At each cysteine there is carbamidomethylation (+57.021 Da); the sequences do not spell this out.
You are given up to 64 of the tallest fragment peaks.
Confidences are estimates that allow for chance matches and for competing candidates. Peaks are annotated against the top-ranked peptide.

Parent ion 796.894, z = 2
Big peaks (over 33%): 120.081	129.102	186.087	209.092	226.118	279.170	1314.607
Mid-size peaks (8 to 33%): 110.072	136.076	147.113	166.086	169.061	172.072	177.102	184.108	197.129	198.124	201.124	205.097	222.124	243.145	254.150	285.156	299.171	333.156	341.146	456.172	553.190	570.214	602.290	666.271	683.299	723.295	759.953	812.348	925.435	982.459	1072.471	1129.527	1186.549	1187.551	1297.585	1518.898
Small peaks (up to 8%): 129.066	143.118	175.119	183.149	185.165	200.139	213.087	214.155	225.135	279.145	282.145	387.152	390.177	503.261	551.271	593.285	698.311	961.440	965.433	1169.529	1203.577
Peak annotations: 120.081 imm(F) | 226.118 b2-NH3 | 279.170 y2 | 1314.607 b12 | 982.459 b9 | 243.145 b2 | 333.156 int. FGQ | 1129.527 b10 | 166.086 y1 | 285.156 int. NLG | 683.299 int. PDQDNL | 925.435 b8 | 456.172 int. PDQD | 570.214 int. PDQDN | 341.146 int. PDQ | 1187.551 b11 iso1 | 1186.549 b11 | 812.348 b7 | 1297.585 b12-NH3 | 299.171 int. GQI | 698.311 b6 | 390.177 int. GFGQ | 965.433 b9-NH3 | 1169.529 b11-NH3 | 225.135 b2-H2O
Best candidate: NKPDQDNLGFGQIF (0.98)
Modified residues: none; Formula: C71H105N19O23; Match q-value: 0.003; From protein: Branched-chain-amino-acid aminotransferase (Cthe_0856, A3DDR1); Residues: 15-28

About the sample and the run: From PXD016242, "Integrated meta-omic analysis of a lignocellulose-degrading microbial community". Recorded for this sample: organism: SEM1b microbial consortium (Ruminiclostridium thermocellum, Coprothermobacter proteolyticus, Methanothermobacter thermautotrophicus and others); material: cells from culture; medium: spruce cellulose medium; time: 38 h. The sample was digested using trypsin. Spectra from Q Exactive, fragmentation method HCD.